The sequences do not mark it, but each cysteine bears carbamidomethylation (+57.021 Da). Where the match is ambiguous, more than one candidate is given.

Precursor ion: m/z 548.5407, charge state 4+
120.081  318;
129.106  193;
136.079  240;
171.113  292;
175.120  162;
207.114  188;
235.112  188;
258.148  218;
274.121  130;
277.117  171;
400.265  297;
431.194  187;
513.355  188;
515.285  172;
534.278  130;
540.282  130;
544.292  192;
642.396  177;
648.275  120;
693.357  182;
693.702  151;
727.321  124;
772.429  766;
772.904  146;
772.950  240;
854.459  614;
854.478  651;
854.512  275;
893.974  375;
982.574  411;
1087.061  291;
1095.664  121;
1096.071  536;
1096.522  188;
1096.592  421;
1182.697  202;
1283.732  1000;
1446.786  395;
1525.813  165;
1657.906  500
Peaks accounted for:
imm F	120.081
b2	171.113
y1	175.120
b3	258.148
internal FE	277.117
y3	400.265
y4	513.355
y13^3	515.285
precursor-NH3^4	544.292
y5	642.396
y18^3	693.357
y13^2	772.429
y7	854.478
y15^2	893.974
y8	982.574
y9	1095.664
precursor^2	1096.071
y10	1182.697
y11	1283.732
y12	1446.786
y13-H2O	1525.813
y14	1657.906
Top candidate: LGSFENPYTSIKPDELPKR 0.99
Calculated monoisotopic mass: 2190.1321 Da; Bonds covered: 16 of 18; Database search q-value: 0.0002; Organism: Fasciola hepatica; Measured neutral mass: 2190.134 Da

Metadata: The sample was sourced from Fasciola hepatica. The study characterises the protein cargo of extracellular vesicles released in vitro by adult Fasciola hepatica and isolated by a gravity flow dialysis method, comparing it with vesicles from differential centrifugation, and tests their immunomodulatory effects on murine dendritic cells. The deposited data are a shotgun proteomics identification of the gravity-flow vesicles. The sample: material: extracellular vesicles from excretory-secretory products; time: adult stage, 5 h culture; extract: gravity flow dialysis isolation. Proteins were digested with trypsin.